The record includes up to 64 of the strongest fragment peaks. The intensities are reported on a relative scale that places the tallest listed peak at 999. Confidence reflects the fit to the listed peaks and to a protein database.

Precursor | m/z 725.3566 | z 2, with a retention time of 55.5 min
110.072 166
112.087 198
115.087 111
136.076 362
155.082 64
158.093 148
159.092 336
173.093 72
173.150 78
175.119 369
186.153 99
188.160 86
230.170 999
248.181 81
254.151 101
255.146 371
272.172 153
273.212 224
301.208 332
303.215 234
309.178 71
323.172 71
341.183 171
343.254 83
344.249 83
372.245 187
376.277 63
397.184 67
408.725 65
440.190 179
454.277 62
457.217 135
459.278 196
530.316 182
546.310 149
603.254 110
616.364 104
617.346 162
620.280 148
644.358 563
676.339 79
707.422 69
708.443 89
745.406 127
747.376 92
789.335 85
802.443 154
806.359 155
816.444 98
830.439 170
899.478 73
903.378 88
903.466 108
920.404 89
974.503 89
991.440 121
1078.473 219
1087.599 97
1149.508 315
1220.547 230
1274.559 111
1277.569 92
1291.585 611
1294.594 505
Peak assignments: 175.119 = y1; 457.217 = y5; 620.280 = y6; 806.359 = y7; 920.404 = y8; 991.440 = y9; 1078.473 = y10; 1149.508 = y11; 301.208 = b1; 372.245 = b2; 459.278 = b3; 530.316 = b4; 644.358 = b5; 830.439 = b6; 158.093 = y1-17; 440.190 = y5-17; 603.254 = y6-17; 789.335 = y7-17; 903.378 = y8-17; 273.212 = a1; 344.249 = a2; 616.364 = a5; 802.443 = a6; 112.087 = R-17 immonium; 136.076 = Y immonium; 159.092 = W immonium; 230.170 = whole tag
Sequence: [TMT6plex]-AASANWYGGD[Dehydrated]AR
Confidence in the match: fairly high, 85%
Other possibilities: -
Modified residues: a TMT 6/10/11-plex tag on the N-terminus and dehydration on D10; Backbone bonds with an ion: 8 of 11; Residues the ladder does not order: G8-A11

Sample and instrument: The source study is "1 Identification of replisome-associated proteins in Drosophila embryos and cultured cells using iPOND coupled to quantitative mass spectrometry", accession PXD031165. The analysed material came from Drosophila melanogaster. Recorded for this sample: extract: iPOND streptavidin pull-down of EdU-labelled nascent chromatin; multiplexed conditions: EdU pulse and thymidine chase replicates. Proteolysis: trypsin. The fragments were produced by HCD.